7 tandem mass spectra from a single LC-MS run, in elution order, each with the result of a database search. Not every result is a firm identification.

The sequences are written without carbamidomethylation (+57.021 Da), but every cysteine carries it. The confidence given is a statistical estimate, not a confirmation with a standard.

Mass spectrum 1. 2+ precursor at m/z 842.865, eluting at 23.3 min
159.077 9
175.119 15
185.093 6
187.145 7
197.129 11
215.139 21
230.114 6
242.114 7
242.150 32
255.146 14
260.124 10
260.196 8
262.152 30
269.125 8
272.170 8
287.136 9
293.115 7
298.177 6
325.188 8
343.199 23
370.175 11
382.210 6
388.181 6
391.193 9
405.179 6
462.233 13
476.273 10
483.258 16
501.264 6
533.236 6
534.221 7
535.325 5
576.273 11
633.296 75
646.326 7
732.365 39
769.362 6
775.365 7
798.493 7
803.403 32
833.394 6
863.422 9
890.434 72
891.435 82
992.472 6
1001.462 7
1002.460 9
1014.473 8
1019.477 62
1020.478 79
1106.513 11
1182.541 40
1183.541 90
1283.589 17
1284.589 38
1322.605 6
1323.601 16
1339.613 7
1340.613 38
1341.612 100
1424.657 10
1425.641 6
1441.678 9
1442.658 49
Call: GEDNYNECNITDLK - probable
Elemental formula: C68H105N19O29S
Intensity explained: 4%
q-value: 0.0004
Ion assignments: 159.077: a2; 260.196: y2; 476.273: y4; 863.422: y7; 992.472: y8; 1106.513: y9

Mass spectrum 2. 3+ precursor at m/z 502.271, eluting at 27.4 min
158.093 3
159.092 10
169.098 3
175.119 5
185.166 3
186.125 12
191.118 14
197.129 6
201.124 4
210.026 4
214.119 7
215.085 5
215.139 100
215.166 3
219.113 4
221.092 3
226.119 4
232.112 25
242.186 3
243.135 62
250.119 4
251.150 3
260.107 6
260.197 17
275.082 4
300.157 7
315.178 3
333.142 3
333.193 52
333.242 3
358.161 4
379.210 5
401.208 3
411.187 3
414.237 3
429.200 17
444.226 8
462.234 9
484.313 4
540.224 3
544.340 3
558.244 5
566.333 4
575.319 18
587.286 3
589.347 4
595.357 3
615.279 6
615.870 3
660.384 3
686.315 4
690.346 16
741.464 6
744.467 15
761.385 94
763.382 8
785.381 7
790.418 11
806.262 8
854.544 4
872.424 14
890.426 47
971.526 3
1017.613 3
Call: NCVNYIIRPDLK - probable
Elemental formula: C66H109N19O19S
Intensity explained: 6%
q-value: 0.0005
Ion assignments: 242.186: y2-H2O; 260.197: y2; 275.082: b2; 566.333: y9²⁺; 615.870: y10²⁺; 741.464: y6; 854.544: y7; 1017.613: y8
Another precursor seems to contribute: LEADLEWK (2+), giving 243.135: b2; 333.193: y2; 429.200: b4; 462.234: y3; 575.319: y4; 690.346: y5; 761.385: y6; 890.426: y7

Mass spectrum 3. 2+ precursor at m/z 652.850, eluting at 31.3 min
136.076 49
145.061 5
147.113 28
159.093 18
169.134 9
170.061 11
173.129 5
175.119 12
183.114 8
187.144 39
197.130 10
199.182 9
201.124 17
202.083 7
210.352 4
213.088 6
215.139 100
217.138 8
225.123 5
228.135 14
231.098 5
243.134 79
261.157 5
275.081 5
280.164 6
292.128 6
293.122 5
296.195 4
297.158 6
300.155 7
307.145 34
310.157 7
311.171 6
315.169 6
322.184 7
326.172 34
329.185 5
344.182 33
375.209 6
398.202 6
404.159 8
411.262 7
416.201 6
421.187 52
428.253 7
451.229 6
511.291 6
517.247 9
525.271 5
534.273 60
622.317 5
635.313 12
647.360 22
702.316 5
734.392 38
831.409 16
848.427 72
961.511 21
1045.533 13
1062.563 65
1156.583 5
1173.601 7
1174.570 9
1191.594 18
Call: IETLNSILNCK - confident
Elemental formula: C55H97N15O19S
Intensity explained: 74%
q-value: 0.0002
Ion assignments: 147.113: y1; 173.129: int SI-CO; 183.114: int SI-H2O; 201.124: int SI; 202.083: int NS; 213.088: int ET-H2O; 215.139: a2; 225.123: b2-H2O; 228.135: int LN; 231.098: int ET; 243.134: b2; 275.081: int NC; 297.158: int LNS-H2O; 307.145: y2; 311.171: int TLN-H2O; 315.169: int LNS; 326.172: b3-H2O; 329.185: int TLN; 344.182: b3; 404.159: y3-NH3; 416.201: y7-NH3²⁺; 421.187: y3; 428.253: int LNSI; 517.247: y4-NH3; 534.273: y4; 647.360: y5; 734.392: y6; 831.409: y7-NH3; 848.427: y7; 961.511: y8; 1045.533: y9-NH3; 1062.563: y9; 1173.601: y10-H2O; 1174.570: y10-NH3; 1191.594: y10

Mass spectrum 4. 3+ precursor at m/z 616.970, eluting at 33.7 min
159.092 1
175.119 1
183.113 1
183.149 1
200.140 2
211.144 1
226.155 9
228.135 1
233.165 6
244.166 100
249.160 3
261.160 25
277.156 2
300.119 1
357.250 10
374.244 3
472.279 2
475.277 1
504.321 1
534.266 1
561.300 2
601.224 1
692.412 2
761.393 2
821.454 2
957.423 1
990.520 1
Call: QVFPSDWDINIYSHK - possible
Ion assignments: 159.092: immonium W; 200.140: a2; 228.135: b2; 534.266: y4; 761.393: y6; 957.423: b8-H2O

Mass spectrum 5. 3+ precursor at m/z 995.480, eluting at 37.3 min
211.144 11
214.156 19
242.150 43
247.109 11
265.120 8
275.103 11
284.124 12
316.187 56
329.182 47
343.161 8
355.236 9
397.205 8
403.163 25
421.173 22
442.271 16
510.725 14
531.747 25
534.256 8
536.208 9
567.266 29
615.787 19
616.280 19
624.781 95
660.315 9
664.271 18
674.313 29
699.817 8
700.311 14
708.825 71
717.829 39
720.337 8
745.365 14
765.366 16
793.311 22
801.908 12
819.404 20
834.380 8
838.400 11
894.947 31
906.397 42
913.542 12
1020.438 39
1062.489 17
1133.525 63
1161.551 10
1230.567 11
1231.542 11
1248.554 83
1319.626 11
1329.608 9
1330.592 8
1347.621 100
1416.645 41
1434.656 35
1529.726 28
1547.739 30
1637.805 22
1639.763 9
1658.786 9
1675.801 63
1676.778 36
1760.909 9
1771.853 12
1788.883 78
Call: EYQIIDYFFQPNECSHPLKDDVVK - possible
Ion assignments: 265.120: a2; 275.103: b2-H2O; 403.163: b3-H2O; 421.173: b3; 442.271: y4-H2O; 534.256: b4; 819.404: y14²⁺; 913.542: y8; 1319.626: a10; 1329.608: b10-H2O; 1330.592: b10-NH3; 1347.621: b10; 1637.805: y14

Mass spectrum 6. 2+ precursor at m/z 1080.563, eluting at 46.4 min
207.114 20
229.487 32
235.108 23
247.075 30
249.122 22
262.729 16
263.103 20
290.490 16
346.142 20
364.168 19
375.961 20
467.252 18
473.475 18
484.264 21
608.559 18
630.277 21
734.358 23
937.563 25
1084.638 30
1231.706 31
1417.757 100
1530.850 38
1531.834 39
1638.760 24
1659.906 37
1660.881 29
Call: VSEGQEIGEFFLNIIHTAR - probable
Elemental formula: C97H150N26O30
Intensity explained: 43%
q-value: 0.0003
Ion assignments: 484.264: y4; 630.277: b6; 937.563: y8; 1084.638: y9; 1231.706: y10; 1417.757: y12; 1530.850: y13; 1659.906: y14

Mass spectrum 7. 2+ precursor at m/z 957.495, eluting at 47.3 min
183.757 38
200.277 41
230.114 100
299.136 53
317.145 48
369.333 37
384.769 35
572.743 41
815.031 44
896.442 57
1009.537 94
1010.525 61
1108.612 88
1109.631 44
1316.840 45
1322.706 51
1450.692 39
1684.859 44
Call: TQSFQDVVLSGMVDFLK - probable
Elemental formula: C86H136N20O27S
Intensity explained: 56%
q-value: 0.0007
Ion assignments: 230.114: b2; 299.136: b3-H2O; 317.145: b3; 896.442: y8; 1009.537: y9; 1108.612: y10; 1322.706: y12; 1684.859: y15

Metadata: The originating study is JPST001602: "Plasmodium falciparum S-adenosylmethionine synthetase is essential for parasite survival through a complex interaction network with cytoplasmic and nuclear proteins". Sample details: organism: Plasmodium falciparum; strain: NF54; extract: streptavidin pull-down of biotinylated proteins; method: nanoLC-MS/MS Orbitrap Exploris 480 DDA positive mode. The digest was prepared with trypsin. Fragmentation type: HCD.